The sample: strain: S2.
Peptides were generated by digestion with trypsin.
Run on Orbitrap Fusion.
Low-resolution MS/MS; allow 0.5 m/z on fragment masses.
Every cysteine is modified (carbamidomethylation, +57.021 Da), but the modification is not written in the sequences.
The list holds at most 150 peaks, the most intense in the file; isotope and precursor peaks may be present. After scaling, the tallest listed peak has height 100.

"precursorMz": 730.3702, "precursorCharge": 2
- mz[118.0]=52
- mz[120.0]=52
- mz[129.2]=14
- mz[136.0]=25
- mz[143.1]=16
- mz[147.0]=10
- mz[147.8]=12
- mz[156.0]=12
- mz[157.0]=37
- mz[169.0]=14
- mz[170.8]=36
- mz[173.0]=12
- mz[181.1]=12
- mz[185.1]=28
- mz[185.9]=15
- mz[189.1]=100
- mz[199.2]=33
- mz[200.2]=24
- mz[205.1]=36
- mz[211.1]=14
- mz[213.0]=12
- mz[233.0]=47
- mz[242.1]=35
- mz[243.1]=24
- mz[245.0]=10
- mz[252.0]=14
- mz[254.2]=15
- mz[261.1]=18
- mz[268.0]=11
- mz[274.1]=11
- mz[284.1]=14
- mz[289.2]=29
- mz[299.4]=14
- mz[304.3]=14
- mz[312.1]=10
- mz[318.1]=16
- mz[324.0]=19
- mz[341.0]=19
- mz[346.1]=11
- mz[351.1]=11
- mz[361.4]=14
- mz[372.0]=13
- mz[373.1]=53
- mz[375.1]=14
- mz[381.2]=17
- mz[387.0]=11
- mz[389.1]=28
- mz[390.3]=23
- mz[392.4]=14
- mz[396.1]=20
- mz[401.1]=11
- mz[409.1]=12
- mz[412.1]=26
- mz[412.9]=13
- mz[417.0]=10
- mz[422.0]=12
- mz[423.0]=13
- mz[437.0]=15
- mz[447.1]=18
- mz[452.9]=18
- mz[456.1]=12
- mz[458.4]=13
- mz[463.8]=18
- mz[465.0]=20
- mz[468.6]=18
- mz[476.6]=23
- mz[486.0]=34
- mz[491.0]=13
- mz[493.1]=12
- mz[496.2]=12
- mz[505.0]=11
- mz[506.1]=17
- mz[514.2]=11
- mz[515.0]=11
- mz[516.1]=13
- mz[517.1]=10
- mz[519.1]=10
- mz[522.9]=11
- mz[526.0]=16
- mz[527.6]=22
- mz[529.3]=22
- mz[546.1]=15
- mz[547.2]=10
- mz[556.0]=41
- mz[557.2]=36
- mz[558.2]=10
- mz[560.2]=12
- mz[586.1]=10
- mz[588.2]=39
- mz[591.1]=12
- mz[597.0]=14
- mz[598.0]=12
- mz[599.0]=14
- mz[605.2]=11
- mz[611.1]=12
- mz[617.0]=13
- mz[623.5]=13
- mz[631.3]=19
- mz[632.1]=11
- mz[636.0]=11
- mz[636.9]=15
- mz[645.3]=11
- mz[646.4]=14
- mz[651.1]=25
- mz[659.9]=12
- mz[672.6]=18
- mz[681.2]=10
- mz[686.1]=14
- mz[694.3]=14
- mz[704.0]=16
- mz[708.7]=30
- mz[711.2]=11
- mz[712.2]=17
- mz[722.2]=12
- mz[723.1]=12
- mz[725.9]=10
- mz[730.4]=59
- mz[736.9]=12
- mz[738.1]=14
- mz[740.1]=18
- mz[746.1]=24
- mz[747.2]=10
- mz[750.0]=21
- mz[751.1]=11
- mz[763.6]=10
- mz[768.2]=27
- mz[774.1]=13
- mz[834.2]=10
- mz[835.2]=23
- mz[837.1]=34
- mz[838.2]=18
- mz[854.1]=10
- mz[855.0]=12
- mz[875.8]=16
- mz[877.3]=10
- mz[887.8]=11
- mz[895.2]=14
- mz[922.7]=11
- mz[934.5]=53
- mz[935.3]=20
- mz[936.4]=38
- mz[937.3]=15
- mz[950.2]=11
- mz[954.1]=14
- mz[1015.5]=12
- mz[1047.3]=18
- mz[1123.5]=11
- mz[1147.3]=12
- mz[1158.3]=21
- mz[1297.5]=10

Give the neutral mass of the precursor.
Computed: 1458.726 Da. Method: (m/z − 1.00728) × 2.

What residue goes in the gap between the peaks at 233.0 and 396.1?
A residue mass of 163.1, that of tyrosine (Y), matches the observed gap of 163.1.

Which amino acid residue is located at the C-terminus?
Valine [V].

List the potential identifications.
TMYCIVSVFGLAV (0.99)

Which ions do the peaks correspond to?
118.0 (y1 +V); 189.1 (y2 +A); 233.0 (b2 +TM); 396.1 (b3 +Y); 768.2 (b6 +CIV); 936.4 (b8-18); 205.1 (a2); 120.0 (imm F); 136.0 (imm Y); 937.3 (b8-18 isotope)

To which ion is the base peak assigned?
At m/z 189.1: y2, corresponding to the last 2 residues (AV), charge 1+.

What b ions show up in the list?
b2, b3 and b6.